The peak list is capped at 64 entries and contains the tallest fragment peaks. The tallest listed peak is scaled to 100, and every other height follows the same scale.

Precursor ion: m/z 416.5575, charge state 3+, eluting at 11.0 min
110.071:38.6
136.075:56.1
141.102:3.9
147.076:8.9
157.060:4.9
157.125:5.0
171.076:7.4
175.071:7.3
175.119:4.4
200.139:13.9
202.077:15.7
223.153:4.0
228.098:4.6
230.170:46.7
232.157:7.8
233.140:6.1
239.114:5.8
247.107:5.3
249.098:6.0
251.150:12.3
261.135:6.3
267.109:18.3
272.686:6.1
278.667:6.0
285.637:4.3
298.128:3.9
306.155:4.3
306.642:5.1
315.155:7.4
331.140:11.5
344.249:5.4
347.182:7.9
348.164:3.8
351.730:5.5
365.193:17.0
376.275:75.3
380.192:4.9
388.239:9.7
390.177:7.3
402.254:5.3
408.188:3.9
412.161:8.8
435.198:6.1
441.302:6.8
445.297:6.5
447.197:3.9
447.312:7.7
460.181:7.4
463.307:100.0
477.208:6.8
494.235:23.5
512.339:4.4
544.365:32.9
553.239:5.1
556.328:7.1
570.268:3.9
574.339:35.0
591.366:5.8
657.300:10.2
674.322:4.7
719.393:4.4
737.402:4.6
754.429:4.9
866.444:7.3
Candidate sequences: {"NLHEYQSK(tmt)": "very high, 99%"}
Mods: a TMT 6/10/11-plex tag on K8; Theoretical neutral mass: 1246.6509 Da; Intensity explained: 66%; Bond coverage: 5 of 7; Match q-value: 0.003; Neutral mass: 1246.651 Da; Order not shown by the fragments: N1-H3
Explained peaks:
ion	m/z
y1	376.275
y2	463.307
y2^2	232.157
y3	591.366
y4	754.429
b3	365.193
b4	494.235
b5	657.300
y2-H2O	445.297
y2-H2O^2	223.153
y3-NH3	574.339
y4-NH3	737.402
y5-NH3	866.444
b3-H2O	347.182
b3-NH3	348.164
b4-NH3	477.208
a2	200.139
HE-CO internal	239.114
HE-H2O internal	249.098
LH internal	251.150
HE internal	267.109
LHE internal	380.192
H immonium	110.071
Y immonium	136.075
whole tag	230.170

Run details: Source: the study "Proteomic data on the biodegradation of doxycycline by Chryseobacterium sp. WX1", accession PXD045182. The material is from Chryseobacterium sp. P567. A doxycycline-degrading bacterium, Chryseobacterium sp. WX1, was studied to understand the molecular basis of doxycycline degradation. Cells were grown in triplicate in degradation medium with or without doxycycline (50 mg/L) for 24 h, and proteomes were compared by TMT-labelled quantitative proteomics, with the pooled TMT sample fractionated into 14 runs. Proteins were cut into peptides with trypsin. Instrument used: Orbitrap Exploris 480. Fragmentation used: HCD.